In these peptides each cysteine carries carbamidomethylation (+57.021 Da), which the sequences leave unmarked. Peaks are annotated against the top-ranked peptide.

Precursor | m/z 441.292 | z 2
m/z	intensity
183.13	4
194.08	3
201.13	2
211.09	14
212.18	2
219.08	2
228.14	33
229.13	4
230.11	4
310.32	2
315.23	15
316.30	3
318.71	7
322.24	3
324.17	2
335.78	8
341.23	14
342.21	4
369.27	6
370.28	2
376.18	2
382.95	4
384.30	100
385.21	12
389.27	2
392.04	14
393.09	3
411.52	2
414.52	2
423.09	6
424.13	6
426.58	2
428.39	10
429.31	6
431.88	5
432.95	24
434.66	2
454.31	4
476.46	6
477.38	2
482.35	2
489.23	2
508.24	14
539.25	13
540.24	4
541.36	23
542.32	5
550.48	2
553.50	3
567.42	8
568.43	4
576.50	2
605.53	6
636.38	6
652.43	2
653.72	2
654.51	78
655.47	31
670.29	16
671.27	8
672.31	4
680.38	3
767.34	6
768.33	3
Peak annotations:
y3 +PAK	315.23
y4 +I	428.39
y5 +L	541.36
y6 +L	654.51
y7++ +Q	392.04
b2 +VQ	228.14
b3 +L	341.23
b4 +L	454.31
b5 +I	567.42
y2-NH3	201.13
b2-NH3	211.09
b3-NH3	324.17
y5 iso1	542.32
b5 iso1	568.43
y6 iso1	655.47
Top candidate: VQLLIPAK
Probability correct: 99%
Also possible: nothing close
Mods: none
Chemical formula: C42H76N10O10
Calculated mass: 880.5746 Da
Organism: Chlamydomonas reinhardtii
Residues the ladder does not order: P6-K8

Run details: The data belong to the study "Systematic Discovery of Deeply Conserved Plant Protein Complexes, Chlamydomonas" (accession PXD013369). The sample was taken from Chlamydomonas reinhardtii. The digest was prepared with trypsin. Expect fragment mass errors of up to 0.5 m/z.